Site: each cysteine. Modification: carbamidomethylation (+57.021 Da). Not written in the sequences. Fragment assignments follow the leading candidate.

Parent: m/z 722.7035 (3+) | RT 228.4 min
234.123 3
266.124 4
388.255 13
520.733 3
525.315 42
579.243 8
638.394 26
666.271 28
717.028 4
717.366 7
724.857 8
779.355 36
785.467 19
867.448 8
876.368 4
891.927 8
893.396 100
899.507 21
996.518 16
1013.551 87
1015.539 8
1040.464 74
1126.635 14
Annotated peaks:
- 266.124: internal-HQ
- 388.255: y3
- 520.733: b9²⁺
- 525.315: y4
- 579.243: b5
- 638.394: y5
- 666.271: b6
- 717.028: p-NH3³⁺
- 717.366: p-NH3³⁺+i
- 779.355: b7
- 785.467: y6
- 876.368: b8-NH3
- 893.396: b8
- 899.507: y7
- 996.518: y8-NH3
- 1013.551: y8
- 1040.464: b9
- 1126.635: y9
Top hit: KGDYDSINFINNFLHQIK - uncertain, 50% / KGDYDSLNFINNFLHQIK - uncertain, 50%
The I/L forms fit the peaks equally well.

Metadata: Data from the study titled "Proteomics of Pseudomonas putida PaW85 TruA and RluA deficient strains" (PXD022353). Sample origin: Pseudomonas putida KT2440. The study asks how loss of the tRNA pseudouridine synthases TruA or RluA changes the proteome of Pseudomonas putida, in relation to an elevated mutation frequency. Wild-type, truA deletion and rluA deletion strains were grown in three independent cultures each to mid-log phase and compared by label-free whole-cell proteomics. Proteolysis was carried out with trypsin. Instrument | LTQ Orbitrap XL.